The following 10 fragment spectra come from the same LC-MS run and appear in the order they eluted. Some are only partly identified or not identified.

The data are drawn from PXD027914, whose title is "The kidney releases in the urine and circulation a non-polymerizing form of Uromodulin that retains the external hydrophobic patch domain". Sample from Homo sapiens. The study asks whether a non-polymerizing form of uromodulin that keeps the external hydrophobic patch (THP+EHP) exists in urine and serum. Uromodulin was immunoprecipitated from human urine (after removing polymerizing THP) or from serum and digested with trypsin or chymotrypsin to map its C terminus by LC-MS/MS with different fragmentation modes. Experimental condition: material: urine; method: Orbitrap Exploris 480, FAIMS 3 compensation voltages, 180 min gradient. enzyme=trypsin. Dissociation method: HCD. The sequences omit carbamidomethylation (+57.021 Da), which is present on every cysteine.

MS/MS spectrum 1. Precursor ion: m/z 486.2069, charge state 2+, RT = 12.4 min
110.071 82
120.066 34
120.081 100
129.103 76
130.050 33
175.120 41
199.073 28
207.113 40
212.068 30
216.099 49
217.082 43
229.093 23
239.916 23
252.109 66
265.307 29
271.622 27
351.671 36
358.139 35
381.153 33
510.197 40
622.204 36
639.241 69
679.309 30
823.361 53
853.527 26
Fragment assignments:
  110.07 immonium H
  120.07 y_1
  216.10 y_2-H2O
  217.08 y_2-NH3
  252.11 b_2
  381.15 b_3
  510.20 b_4
  622.20 b_5-NH3
  639.24 b_5
Possible identities:
1. NHEEEVNT [0.99]
Elemental formula: C38H58N12O18; Precursor mass error: +0.0 ppm; Cleavage: one end was not made by the enzyme

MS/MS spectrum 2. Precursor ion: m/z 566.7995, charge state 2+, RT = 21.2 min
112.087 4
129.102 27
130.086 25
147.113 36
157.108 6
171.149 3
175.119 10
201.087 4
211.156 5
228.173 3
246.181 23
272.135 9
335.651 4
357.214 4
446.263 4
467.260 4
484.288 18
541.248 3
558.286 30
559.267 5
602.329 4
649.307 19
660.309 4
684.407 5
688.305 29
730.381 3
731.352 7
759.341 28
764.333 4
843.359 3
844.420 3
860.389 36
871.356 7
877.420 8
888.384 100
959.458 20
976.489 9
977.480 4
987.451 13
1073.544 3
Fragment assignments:
  112.09 immonium R-NH3
  157.11 y_1-H2O
  175.12 y_1
  272.14 y_2-NH3
  467.26 b_4-NH3
  484.29 b_4
  558.29 p-NH3^2+
  649.31 y_5
  684.41 b_6
  764.33 y_6
  860.39 y_7-NH3
  877.42 y_7
  959.46 y_8-NH3
  976.49 y_8
Possible identities:
1. RVLDLSCNR [0.99]
Elemental formula: C45H81N17O15S; Precursor mass error: +2.3 ppm; Cleavage: one end was not made by the enzyme

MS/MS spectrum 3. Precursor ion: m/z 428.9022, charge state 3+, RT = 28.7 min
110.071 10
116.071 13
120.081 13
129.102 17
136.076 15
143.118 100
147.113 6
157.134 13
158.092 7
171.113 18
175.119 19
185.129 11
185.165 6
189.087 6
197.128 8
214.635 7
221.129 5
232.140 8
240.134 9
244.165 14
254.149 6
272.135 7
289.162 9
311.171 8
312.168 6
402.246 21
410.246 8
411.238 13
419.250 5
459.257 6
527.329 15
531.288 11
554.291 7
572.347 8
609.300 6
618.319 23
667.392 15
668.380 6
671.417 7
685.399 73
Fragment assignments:
  158.09 y_1-NH3
  175.12 y_1
  272.14 y_2-NH3
  289.16 y_2
  312.17 b_3
  402.25 y_3
  531.29 y_4
  554.29 b_5
  618.32 y_5
Possible identities:
1. NS(-18.01)KIEISELNR [0.50]
2. NSKIE(-18.01)ISELNR [0.35]
3. something unlisted [0.15]

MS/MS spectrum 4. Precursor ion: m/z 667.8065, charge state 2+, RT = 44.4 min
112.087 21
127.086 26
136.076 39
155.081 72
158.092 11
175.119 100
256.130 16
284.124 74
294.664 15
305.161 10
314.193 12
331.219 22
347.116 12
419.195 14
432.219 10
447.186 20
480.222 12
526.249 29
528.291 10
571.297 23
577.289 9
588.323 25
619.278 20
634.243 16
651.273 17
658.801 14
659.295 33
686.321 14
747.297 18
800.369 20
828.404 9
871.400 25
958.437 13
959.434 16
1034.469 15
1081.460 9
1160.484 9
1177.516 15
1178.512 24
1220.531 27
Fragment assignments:
  112.09 immonium R-NH3
  127.09 a_2
  136.08 immonium Y
  155.08 b_2
  158.09 y_1-NH3
  175.12 y_1
  256.13 a_3
  284.12 b_3
  314.19 y_2-NH3
  331.22 y_2
  419.20 a_4
  447.19 b_4
  526.25 y_8^2+
  571.30 y_4-NH3
  588.32 y_4
  619.28 y_10^2+
  658.80 p-H2O^2+
  659.30 p-NH3^2+
  686.32 y_5-NH3
  747.30 b_7
  800.37 y_6-NH3
  871.40 y_7-NH3
  1034.47 y_8-NH3
  1160.48 b_10
  1220.53 y_10-NH3
Possible identities:
1. PGEYANDQERR [0.99]
Elemental formula: C54H83N19O21; Precursor mass error: -2.0 ppm; Cleavage: one end was not made by the enzyme

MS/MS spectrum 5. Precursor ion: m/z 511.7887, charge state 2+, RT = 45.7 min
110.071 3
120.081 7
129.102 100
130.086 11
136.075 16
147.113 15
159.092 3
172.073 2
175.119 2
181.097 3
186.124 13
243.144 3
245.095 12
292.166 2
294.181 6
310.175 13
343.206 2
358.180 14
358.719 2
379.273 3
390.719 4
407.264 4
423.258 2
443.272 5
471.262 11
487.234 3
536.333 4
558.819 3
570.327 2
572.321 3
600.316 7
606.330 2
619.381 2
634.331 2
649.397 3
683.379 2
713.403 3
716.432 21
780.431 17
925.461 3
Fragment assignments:
  129.10 y_1-H2O
  130.09 y_1-NH3
  136.08 immonium Y
  147.11 y_1
  243.14 b_3
  292.17 y_2-H2O
  310.18 y_2
  358.18 internal PM(+15.99)I
  358.72 y_6-CH4SO^2+
  390.72 y_6^2+
  423.26 y_3
  471.26 internal PM(+15.99)II
  487.23 b_5
  572.32 a_6
  600.32 b_6
  619.38 y_5-CH4SO
  683.38 y_5
  713.40 b_7
  716.43 y_6-CH4SO
  780.43 y_6
Possible identities:
1. GGKPM(+15.99)IIYK [0.99]
Elemental formula: C47H79N11O12S; Precursor mass error: -0.2 ppm; Cleavage: one end was not made by the enzyme

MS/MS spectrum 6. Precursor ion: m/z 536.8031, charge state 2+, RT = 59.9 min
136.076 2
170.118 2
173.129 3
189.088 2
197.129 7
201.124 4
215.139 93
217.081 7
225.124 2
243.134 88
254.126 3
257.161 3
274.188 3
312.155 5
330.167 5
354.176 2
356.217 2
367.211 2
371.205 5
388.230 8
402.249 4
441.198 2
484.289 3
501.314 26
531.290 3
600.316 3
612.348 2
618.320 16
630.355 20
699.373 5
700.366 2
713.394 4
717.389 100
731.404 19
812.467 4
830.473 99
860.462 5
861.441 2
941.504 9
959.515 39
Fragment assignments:
  173.13 internal IS-CO
  189.09 internal SE-CO
  201.12 internal IS
  215.14 a_2
  217.08 internal SE
  225.12 b_2-H2O
  243.13 b_2
  257.16 y_2-NH3
  274.19 y_2
  312.16 internal EIS-H2O
  330.17 internal EIS
  356.22 b_3
  371.21 y_3-NH3
  388.23 y_3
  484.29 y_4-NH3
  501.31 y_4
  612.35 y_5-H2O
  630.36 y_5
  699.37 y_6-H2O
  700.37 y_6-NH3
  717.39 y_6
  812.47 y_7-H2O
  830.47 y_7
  941.50 y_8-H2O
  959.52 y_8
Possible identities:
1. IEISELNRV [0.99]
Elemental formula: C46H81N13O16; Precursor mass error: -0.7 ppm; Cleavage: one end was not made by the enzyme

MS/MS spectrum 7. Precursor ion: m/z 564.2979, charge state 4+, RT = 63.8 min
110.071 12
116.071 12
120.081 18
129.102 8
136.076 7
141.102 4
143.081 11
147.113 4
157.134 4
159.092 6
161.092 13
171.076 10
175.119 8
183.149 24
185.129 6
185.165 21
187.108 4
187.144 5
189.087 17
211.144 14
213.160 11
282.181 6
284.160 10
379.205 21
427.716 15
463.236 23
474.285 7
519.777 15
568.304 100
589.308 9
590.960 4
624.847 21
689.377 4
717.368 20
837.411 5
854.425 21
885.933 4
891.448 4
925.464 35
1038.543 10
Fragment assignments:
  110.07 immonium H
  129.10 y_1-H2O
  147.11 y_1
  159.09 immonium W
  185.17 a_2
  213.16 b_2
  590.96 y_16^3+
  689.38 y_6
  837.41 y_15^2+
  885.93 y_16^2+
  891.45 y_8
Possible identities:
1. IVLASPGWTTHSISDGKDLEK [0.85]
2. something unlisted [0.15]
Elemental formula: C100H160N26O33; Precursor mass error: -0.7 ppm; Cleavage: one end was not made by the enzyme

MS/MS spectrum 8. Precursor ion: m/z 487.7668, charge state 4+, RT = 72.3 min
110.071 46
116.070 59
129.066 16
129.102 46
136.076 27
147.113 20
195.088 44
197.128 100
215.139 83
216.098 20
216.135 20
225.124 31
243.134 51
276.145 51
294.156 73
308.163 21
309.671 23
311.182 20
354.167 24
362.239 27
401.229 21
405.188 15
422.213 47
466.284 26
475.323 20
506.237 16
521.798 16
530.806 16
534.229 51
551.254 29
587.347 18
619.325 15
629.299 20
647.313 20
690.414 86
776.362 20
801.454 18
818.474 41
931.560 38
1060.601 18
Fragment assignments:
  110.07 immonium H
  129.10 y_1-H2O
  147.11 y_1
  195.09 b_2
  197.13 internal LE(-18.01)-CO
  215.14 internal EL-CO
  216.10 internal QS
  216.14 internal SK
  225.12 internal LE(-18.01)
  243.13 internal EL
  276.15 b_3-H2O
  294.16 b_3
  354.17 internal ELE(-18.01)
  362.24 y_3
  401.23 y_7-NH3^2+
  405.19 b_4-NH3
  422.21 b_4
  466.28 y_8^2+
  475.32 y_4
  521.80 y_9-H2O^2+
  530.81 y_9^2+
  534.23 b_5-NH3
  551.25 b_5
  587.35 y_10^2+
  647.31 b_6-NH3
  690.41 y_6
  801.45 y_7-NH3
  818.47 y_7
  931.56 y_8
  1060.60 y_9
Possible identities:
1. HGVQELE(-18.01)IELQSQLSKK [0.85]
2. something unlisted [0.15]
Elemental formula: C85H142N24O28; Precursor mass error: -2.3 ppm

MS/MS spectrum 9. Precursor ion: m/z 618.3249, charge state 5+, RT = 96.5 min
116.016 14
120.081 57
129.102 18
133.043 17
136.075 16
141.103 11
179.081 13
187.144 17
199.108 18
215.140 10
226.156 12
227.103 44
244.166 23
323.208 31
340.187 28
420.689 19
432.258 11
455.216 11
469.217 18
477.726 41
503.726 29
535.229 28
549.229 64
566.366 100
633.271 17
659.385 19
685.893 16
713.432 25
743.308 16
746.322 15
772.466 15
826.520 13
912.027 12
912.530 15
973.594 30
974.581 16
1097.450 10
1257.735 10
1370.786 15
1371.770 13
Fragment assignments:
  120.08 immonium F
  129.10 y_1-H2O
  133.04 immonium C(cam)
  226.16 y_2-H2O
  227.10 b_2-NH3
  244.17 y_2
  323.21 internal PPK
  340.19 internal PEL
  420.69 b_7^2+
  469.22 b_8^2+
  549.23 b_9^2+
  566.37 y_5
  633.27 b_11^2+
  685.89 y_13^2+
  713.43 y_6
  743.31 b_6
  746.32 b_13^2+
  826.52 y_7
  912.03 y_17^2+
  912.53 y_17^2+ isotope
  973.59 y_8
  1097.45 b_9
  1370.79 y_13
Possible identities:
1. DKTHTCPPCPAPELLGGPSVFLFPPKPK [0.90]
Elemental formula: C142H219N35O38S2; Precursor mass error: +5.2 ppm; Cleavage: one end was not made by the enzyme

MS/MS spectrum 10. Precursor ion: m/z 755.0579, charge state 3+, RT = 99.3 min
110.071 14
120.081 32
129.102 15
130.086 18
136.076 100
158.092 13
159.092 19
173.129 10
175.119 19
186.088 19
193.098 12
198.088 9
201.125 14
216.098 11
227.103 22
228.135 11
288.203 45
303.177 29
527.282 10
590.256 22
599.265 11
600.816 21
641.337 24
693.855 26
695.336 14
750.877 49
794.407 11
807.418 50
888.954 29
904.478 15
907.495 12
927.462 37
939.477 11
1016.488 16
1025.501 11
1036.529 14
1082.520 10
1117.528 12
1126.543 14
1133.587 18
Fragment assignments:
  136.08 immonium Y
  158.09 a_2
  175.12 y_1
  186.09 b_2
  288.20 y_2
  641.34 b_6
  695.34 y_5
  794.41 y_6
  907.50 y_7
  1036.53 y_8
  1133.59 y_9
Possible identities:
1. NADLQVLKPEPELVYEDLR, carrying a sodium ion in place of a proton (+21.982 Da) at an undetermined site [0.90]